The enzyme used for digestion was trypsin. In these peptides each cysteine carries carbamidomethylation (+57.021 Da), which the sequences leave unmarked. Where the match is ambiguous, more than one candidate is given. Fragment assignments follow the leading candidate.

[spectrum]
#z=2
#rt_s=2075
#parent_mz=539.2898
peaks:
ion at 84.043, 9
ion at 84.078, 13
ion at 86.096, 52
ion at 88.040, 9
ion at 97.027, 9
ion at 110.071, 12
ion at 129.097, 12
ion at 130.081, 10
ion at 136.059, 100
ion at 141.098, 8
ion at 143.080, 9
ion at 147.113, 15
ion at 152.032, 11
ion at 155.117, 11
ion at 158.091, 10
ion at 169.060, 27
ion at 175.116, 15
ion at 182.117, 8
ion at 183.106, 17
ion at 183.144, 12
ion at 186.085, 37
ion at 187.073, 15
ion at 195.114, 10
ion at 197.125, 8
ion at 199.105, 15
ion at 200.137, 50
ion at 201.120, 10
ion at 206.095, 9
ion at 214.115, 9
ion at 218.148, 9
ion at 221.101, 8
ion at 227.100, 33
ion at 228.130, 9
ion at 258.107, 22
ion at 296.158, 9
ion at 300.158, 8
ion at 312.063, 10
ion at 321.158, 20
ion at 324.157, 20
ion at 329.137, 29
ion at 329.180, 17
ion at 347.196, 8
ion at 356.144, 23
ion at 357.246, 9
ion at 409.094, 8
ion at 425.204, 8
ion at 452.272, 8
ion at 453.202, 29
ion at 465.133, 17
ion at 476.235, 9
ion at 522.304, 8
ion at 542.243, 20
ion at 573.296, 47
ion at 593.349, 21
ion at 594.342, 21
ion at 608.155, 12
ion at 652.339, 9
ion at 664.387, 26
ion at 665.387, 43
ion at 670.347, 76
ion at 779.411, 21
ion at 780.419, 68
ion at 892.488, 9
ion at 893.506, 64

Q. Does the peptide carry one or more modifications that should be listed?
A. No modification to report.

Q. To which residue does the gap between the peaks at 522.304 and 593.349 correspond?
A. Difference 71.045, in line with alanine (A) (residue mass 71.037).

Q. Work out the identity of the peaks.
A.
y1	175.116
y4	522.304
y5	593.349
y6	664.387
y7	779.411
y8	892.488
b2	186.085
y2-NH3	321.158
b2-NH3	169.060
a2	158.091
Q-NH3 immonium	84.043
L/I immonium	86.096
D immonium	88.040

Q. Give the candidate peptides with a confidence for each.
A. GQIDAAALYR 99%

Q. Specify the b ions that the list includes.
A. b2.